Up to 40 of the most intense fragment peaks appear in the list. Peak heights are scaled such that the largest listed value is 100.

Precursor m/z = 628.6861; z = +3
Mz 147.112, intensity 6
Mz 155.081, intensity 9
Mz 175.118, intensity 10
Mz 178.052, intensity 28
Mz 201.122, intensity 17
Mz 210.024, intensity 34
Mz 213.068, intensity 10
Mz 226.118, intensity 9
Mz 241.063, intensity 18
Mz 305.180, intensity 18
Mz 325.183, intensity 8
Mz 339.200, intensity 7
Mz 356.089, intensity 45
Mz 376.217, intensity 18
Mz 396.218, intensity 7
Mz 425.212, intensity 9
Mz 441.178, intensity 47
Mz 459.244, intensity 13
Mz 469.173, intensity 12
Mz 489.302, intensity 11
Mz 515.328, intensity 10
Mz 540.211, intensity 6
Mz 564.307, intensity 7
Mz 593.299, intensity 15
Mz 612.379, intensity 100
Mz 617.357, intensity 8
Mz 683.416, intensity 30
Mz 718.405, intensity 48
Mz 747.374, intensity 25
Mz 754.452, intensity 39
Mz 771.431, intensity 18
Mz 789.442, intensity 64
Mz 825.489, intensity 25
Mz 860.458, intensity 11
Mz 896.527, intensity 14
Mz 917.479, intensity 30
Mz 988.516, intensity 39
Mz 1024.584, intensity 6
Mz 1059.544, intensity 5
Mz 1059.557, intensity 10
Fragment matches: y1 +R at 175.118, y5 at 515.328, y6 +P at 612.379, y7 +A at 683.416, y8 +A at 754.452, y9 +A at 825.489, y10 +A at 896.527, y12 +GA at 1024.584, b2 +GP at 155.081, b3 +A at 226.118, b6 +GAA at 425.212, b8 +PA at 593.299, b10 +PG at 747.374, b11 +L at 860.458, b12 +G at 917.479, b13 +A at 988.516, b14 +A at 1059.557, int(PGLG) at 325.183, int(APGL) at 339.200
Proposed peptide: GPAGAAPAPGLGAAAAAPGALVR
How sure: 98%
Modifications: none | Elemental formula: C83H138N26O24 | Error: -0.7 ppm | Matched intensity: 48% | Bond coverage: 14 of 22 | Residues whose order the peaks leave open: G1-P2, G4-A6, P7-A8, P9-G10, G19-V22

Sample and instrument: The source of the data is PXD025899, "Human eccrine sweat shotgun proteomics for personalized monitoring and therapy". Organism of origin: Homo sapiens. Digestion was done with trypsin. Measurements were performed with Q Exactive Plus as the instrument. The software merged each recognised isotope cluster into one peak at charge 1.